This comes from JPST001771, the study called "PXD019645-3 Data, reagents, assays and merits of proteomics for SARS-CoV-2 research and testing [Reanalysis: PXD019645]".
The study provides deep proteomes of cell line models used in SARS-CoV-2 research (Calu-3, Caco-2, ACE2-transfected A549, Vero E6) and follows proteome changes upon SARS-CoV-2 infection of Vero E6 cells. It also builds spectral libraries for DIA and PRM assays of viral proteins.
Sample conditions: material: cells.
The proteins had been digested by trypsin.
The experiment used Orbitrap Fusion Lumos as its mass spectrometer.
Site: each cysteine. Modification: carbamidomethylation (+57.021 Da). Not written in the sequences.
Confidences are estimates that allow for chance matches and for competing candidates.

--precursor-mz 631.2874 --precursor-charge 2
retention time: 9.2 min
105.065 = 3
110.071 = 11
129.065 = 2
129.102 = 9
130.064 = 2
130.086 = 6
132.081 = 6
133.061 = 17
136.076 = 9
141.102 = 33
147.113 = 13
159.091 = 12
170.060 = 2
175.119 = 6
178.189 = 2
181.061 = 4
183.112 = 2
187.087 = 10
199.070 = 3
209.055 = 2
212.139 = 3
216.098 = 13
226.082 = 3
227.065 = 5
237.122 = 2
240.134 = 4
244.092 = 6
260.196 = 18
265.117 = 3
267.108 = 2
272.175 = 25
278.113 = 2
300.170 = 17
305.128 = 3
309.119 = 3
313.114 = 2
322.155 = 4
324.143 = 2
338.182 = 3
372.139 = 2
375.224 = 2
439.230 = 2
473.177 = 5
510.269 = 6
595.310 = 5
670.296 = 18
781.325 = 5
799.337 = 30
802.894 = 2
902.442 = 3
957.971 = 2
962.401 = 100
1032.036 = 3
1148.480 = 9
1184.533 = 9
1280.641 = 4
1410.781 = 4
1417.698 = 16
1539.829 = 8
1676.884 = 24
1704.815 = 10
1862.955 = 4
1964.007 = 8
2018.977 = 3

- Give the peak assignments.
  {"y1+ +R": 175.119, "y2+ +Y": 338.182, "y3+ +T": 439.230, "y4+ +A": 510.269, "y5+ +C": 670.296, "y6+ +E": 799.337, "y7+ +Y": 962.401, "y8+ +W": 1148.480, "b2+ +LW": 300.170, "y6-H2O+": 781.325, "a2+": 272.175, "int. TY-CO": 237.122, "int. TY": 265.117, "imm. Y": 136.076, "imm. W": 159.091}

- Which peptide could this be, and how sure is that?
  LWYECATYR (99%)

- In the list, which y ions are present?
  y1, y2, y3, y4, y5, y6, y7 and y8.

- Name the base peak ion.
  You are looking at y7+ at m/z 962.401, which corresponds to the last 7 residues (YECATYR), charge 1+.

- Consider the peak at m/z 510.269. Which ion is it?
  It is y4+ at m/z 510.269: the last 4 residues (ATYR), charge 1+.

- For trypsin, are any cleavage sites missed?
  Missed sites: 0.